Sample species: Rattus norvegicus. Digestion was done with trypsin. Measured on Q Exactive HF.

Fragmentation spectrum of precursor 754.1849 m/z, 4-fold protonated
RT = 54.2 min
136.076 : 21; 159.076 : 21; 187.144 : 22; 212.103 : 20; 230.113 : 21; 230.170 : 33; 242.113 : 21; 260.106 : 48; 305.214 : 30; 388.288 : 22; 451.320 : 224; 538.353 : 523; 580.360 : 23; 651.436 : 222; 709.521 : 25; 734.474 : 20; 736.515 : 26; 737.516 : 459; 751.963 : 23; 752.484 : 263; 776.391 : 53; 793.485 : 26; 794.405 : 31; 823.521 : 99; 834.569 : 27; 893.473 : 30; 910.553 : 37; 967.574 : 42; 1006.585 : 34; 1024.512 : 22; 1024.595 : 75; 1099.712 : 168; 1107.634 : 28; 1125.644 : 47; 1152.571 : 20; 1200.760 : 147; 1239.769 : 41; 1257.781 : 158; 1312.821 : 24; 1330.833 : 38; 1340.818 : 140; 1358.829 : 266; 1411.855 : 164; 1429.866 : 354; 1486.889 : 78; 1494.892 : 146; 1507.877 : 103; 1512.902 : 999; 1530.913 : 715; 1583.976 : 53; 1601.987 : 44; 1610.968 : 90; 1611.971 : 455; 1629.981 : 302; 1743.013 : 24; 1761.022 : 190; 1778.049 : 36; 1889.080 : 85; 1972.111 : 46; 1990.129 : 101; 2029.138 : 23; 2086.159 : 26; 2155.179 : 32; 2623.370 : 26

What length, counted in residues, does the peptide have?
It contains 22 residues.

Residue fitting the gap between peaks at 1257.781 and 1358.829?
The spacing of 101.048 matches threonine (T), whose residue mass is 101.048.

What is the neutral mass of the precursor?
M = (m/z − 1.00728) × 4 = 3012.710 Da.

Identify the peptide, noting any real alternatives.
1. (+304.21)-K(+304.21)PPPATGTATVMQTGGSATLSK(+304.21) (0.99)

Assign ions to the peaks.
159.076 [internal TG]; 212.103 [internal QT-H2O]; 230.113 [internal QT]; 260.106 [internal MQ]; 305.214 [tag ion]; 451.320 [y1]; 538.353 [y2]; 651.436 [y3]; 709.521 [a1]; 734.474 [y4-H2O]; 737.516 [b1]; 752.484 [y4]; 823.521 [y5]; 834.569 [b2]; 910.553 [y6]; 967.574 [y7]; 1006.585 [y8-H2O]; 1024.595 [y8]; 1099.712 [b5]; 1107.634 [y9-H2O]; 1125.644 [y9]; 1200.760 [b6]; 1239.769 [b7-H2O]; 1257.781 [b7]; 1330.833 [a8]; 1340.818 [b8-H2O]; 1358.829 [b8]; 1411.855 [b9-H2O]; 1429.866 [b9]; 1512.902 [b10-H2O]; 1530.913 [b10]; 1601.987 [a11]; 1611.971 [b11-H2O]; 1629.981 [b11]; 1743.013 [b12-H2O]; 1761.022 [b12]; 1889.080 [b13]; 1972.111 [b14-H2O]; 1990.129 [b14]; 2029.138 [b15-H2O]; 2086.159 [b16-H2O]

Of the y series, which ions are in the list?
y1, y2, y3, y4, y5, y6, y7, y8 and y9.

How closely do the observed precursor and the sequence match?
Calculated m/z: 754.1848; error: +0.2 ppm.